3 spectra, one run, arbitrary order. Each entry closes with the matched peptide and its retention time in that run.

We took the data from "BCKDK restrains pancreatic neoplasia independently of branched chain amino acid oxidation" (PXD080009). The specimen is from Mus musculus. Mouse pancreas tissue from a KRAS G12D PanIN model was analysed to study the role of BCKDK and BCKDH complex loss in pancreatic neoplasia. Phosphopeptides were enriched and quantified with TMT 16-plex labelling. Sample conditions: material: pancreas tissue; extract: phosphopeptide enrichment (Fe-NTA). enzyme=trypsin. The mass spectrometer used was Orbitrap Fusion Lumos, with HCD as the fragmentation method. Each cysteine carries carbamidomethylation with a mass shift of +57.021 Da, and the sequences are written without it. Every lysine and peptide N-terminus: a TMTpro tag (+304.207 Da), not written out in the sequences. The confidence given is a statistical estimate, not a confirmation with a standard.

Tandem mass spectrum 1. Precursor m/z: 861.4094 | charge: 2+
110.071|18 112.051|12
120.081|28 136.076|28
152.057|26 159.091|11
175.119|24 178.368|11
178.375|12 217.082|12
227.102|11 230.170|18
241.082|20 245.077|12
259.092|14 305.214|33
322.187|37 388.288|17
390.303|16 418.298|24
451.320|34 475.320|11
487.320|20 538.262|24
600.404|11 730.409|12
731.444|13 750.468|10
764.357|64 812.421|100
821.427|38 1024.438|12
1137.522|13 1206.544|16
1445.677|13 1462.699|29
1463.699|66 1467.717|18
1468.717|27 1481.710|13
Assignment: LS[+79.9663]LMEPESEFR (high, 99%)
Peak identities: precursor-H3PO4++ at 812.42 | y6 at 764.36 | y2 at 322.19 | tag ion at 305.21 | F immonium at 120.08 | y4 at 538.26 | y1 at 175.12 | b1 at 418.30 | b2-H3PO4 at 487.32 | a1 at 390.30 | y10-H3PO4 at 1206.54 | b4-H3PO4 at 731.44 | y9 at 1137.52 | y8 at 1024.44 | ES internal at 217.08 | EP internal at 227.10 | b3-H3PO4 at 600.40
tR = 129.8 min

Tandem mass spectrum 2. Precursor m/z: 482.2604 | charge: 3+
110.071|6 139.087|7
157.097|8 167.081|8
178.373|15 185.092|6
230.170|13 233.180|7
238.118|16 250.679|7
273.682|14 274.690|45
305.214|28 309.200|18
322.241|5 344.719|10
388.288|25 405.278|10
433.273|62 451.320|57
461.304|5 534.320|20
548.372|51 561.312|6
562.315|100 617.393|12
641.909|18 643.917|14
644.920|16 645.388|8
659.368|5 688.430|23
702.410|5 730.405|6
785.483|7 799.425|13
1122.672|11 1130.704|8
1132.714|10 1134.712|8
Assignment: QEPAS[+79.9663]PK (high, 99%)
Peak identities: b2 at 562.32 | b1 at 433.27 | y1 at 451.32 | y2 at 548.37 | y2++ at 274.69 | tag ion at 305.21 | y4-H3PO4 at 688.43 | a2 at 534.32 | y3-H3PO4++ at 309.20 | b5-H3PO4 at 799.43 | y3-H3PO4 at 617.39 | a1 at 405.28 | y4-H3PO4++ at 344.72 | y5-H3PO4 at 785.48 | b4 at 730.41 | b3 at 659.37 | a4 at 702.41
tR = 44.3 min

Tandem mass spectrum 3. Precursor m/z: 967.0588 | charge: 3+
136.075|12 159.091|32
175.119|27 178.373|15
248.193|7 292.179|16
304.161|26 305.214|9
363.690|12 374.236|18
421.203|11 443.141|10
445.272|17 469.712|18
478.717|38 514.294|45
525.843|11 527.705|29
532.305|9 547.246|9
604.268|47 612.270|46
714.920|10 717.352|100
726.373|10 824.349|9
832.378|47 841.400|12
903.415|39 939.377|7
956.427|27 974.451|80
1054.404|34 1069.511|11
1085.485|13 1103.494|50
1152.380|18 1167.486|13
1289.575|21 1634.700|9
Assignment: S[+79.9663]AS[+79.9663]PDDDLGSSNWEAADLGNEER (high, 99%)
Peak identities: y6 at 717.35 | y9 at 974.45 | y10 at 1103.49 | y5 at 604.27 | y7 at 832.38 | b3-H3PO4 at 612.27 | y8 at 903.42 | b7-H3PO4 at 1054.40 | W immonium at 159.09 | y1 at 175.12 | y2 at 304.16 | y11 at 1289.58 | b7 at 1152.38 | b2-H3PO4 at 445.27 | b8-H3PO4 at 1167.49 | y10-H2O at 1085.49 | PDDD internal at 443.14 | y4 at 547.25 | b5-H3PO4 at 824.35 | y15 at 1634.70 | tag ion at 305.21 | b6-H3PO4 at 939.38
tR = 114.2 min